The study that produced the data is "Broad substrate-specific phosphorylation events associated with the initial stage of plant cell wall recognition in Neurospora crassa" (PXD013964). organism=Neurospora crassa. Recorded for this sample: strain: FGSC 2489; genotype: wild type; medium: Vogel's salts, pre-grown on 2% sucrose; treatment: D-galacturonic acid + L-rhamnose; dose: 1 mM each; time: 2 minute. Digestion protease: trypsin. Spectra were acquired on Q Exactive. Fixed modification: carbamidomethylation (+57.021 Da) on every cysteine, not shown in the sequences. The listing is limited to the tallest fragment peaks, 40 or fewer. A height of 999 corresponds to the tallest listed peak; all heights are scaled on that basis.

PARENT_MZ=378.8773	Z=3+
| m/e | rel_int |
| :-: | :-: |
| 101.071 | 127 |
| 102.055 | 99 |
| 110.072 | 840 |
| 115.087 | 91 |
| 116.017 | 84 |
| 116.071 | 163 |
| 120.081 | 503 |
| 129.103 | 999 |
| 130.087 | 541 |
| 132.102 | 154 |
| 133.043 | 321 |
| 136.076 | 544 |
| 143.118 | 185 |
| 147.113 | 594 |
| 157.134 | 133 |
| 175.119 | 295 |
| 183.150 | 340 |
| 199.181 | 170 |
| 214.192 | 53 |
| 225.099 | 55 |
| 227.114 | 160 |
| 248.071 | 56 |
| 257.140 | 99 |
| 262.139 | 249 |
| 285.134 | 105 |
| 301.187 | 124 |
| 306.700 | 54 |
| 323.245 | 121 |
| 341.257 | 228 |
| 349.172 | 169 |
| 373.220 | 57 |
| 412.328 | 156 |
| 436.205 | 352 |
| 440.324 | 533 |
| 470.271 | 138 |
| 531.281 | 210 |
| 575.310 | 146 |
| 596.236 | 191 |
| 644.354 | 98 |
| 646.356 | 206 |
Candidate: KLVVVCSSDK (very strong, 99%)
Modifications: only the fixed ones
Elemental formula: C48H87N13O16S
Mass error: -1.2 ppm
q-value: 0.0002
From protein: ATP synthase subunit gamma (NCU09119, Q7S2M9)
Observed mass: 1133.610 Da
Identified fragments:
129.103: y1-18
130.087: y1-17
133.043: Imm-C(cam)
147.113: y1
214.192: a2
262.139: y2
323.245: b3-18
341.257: b3
349.172: y3
412.328: a4
436.205: y4
440.324: b4
596.236: y5